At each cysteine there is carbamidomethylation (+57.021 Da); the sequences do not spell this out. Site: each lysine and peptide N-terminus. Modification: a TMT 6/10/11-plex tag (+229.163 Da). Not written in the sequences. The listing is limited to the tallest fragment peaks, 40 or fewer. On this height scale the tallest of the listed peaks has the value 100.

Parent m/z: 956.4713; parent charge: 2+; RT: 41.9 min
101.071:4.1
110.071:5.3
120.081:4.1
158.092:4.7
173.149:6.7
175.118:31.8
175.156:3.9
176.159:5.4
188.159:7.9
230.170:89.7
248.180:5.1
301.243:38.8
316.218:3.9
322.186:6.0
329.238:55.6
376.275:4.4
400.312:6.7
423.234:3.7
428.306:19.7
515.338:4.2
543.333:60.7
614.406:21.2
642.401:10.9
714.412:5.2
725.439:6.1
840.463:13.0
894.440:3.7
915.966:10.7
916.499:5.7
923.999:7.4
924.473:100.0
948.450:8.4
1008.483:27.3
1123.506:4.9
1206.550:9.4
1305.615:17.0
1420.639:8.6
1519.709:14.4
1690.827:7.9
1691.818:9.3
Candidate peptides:
#1 VVDVM(ox)DNSQQQTFR - 99%
Calculated mass: 1910.9359 Da
Precursor error: -4.1 ppm
Share of listed intensity explained: 85%
Cleavages seen: 10 of 13
From protein: WD repeat and HMG-box DNA-binding protein 1 (Wdhd1, P59328)
Protein positions: 120-133
Protein's organism: Mus musculus
Order not shown by the fragments: S8-Q11
Peak labels: 924.473 -> p-CH4SO++, 230.170 -> whole tag, 543.333 -> b3, 329.238 -> b1, 301.243 -> a1, 175.118 -> y1, 1008.483 -> y8, 614.406 -> a4, 428.306 -> b2, 1305.615 -> y11-CH4SO, 1519.709 -> y13-CH4SO, 840.463 -> b6-CH4SO, 642.401 -> b4, 1206.550 -> y10-CH4SO, 1420.639 -> y12-CH4SO, 400.312 -> a2, 725.439 -> b5-CH4SO, 322.186 -> y2, 1123.506 -> y9, 158.092 -> y1-NH3, 515.338 -> a3, 101.071 -> immonium Q, 120.081 -> immonium F, 423.234 -> y3, 894.440 -> y7

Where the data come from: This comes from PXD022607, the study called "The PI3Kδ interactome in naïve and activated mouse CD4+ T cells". The analysed material came from Mus musculus. Recorded for this sample: material: CD4+ T cell blasts; extract: streptavidin affinity purification; mixed: p110δ-AviTag vs control pull-down, unstimulated vs TCR-stimulated. The enzyme used for digestion was trypsin. Recorded with HCD fragmentation (instrument: Q Exactive Plus).